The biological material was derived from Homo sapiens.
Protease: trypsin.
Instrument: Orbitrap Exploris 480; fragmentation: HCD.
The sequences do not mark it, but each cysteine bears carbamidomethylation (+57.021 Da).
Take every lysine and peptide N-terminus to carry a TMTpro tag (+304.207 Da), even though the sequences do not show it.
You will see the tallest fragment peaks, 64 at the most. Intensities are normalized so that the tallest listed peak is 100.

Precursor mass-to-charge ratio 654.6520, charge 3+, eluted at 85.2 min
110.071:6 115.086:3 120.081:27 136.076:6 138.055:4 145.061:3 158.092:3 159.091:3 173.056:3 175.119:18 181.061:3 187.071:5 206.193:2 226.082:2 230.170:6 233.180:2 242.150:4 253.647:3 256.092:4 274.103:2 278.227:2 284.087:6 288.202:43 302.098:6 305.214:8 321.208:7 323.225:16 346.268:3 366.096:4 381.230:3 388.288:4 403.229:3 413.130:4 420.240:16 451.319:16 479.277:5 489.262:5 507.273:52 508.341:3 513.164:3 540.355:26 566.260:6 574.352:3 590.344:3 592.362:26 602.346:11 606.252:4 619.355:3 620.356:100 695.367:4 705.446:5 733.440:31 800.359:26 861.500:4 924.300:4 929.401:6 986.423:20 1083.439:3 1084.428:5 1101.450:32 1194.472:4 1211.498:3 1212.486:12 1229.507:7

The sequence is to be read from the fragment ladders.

The precursor at m/z 654.6520 with charge 3+ has a neutral mass of 1960.934 Da.

For the y series, read from the C-terminus and start from water plus a proton (19.018):
y1 175.119: +156.101 = R
y2 288.202: +113.083 = L/I
y3 403.229: +115.027 = D
y4 566.260: +163.031 = M(+31.99)
y6 800.359: +234.099 = possibly A + Y, or F + S, or H + P
y7 929.401: +129.042 = E
y8 986.423: +57.022 = G
y9 1101.450: +115.027 = D
y10 1229.507: +128.057 = Q
Mass difference, last y ion to MH+: 732.43 = a gap, left open

b series from the N-terminal end, starting value H+ (1.007):
b1 420.240: +419.233 = D with the terminal +304.21
b2 507.273: +87.033 = S
b3 620.356: +113.083 = L/I
b4 733.440: +113.084 = L/I
b5 861.500: +128.060 = Q

Partial sequence: DSLLQDGE(234.099 Da)M[Dioxidation]DLR. Each L may be isoleucine.

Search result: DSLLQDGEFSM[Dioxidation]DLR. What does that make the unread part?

FS weighs 234.100, for the gap of 234.099.
Its calculated mass is 1960.937 Da, and the precursor gives 1960.934.

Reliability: 90%
Peaks accounted for:
120.081: Imm-F
145.061: int(DG-CO)
158.092: y1-NH3
173.056: int(DG)
175.119: y1
187.071: int(GE)
242.150: int(LQ)
284.087: int(DGE-H2O)
288.202: y2
302.098: int(DGE)
305.214: cleaved tag
366.096: int(SM[Dioxidation]D)
403.229: y3
420.240: b1
479.277: a2
489.262: b2-H2O
507.273: b2
513.164: int(FSM[Dioxidation]D)
566.260: y4
592.362: a3
602.346: b3-H2O
606.252: y10-H2O 2+
620.356: b3
705.446: a4
733.440: b4
800.359: y6
861.500: b5
929.401: y7
986.423: y8
1083.439: y9-H2O
1084.428: y9-NH3
1101.450: y9
1211.498: y10-H2O
1212.486: y10-NH3
1229.507: y10